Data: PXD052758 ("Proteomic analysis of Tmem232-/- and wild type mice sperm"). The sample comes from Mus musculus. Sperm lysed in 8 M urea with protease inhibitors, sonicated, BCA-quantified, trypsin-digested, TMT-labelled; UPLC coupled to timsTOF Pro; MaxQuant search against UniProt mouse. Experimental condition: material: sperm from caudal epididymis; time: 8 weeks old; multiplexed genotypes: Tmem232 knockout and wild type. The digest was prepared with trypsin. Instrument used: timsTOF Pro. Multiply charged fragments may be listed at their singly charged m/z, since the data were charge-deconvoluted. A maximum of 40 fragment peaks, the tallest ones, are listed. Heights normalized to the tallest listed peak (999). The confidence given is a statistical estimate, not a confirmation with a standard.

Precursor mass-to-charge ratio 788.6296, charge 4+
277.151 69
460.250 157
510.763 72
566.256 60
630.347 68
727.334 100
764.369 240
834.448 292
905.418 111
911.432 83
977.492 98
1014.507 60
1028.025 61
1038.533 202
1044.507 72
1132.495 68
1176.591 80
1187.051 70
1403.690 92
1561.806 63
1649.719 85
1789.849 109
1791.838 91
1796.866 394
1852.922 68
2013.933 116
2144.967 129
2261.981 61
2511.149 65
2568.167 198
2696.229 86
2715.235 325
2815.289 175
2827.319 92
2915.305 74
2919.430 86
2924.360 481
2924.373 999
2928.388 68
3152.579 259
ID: INPLFGHLDMHSGGQSGPMHGFGFGLPTSR
Certainty: 90%
Competing matches: none found
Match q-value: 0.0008 | Taxon: Mus musculus | Measured neutral mass: 3150.489 Da | Order taken from the database: I1-N2, F5-H7, L8-D9, H11-S12, G13-G17, P18-H20, G21-F22, G23-L26, P27-R30
Peak labels:
460.250 y4
510.763 y10-18^2
834.448 y8
905.418 y26^3
1038.533 y10
1187.051 y23^2
1403.690 y13
1789.849 y18
2013.933 y20
2144.967 y21
2696.229 y26-18
2827.319 y27
2924.373 y28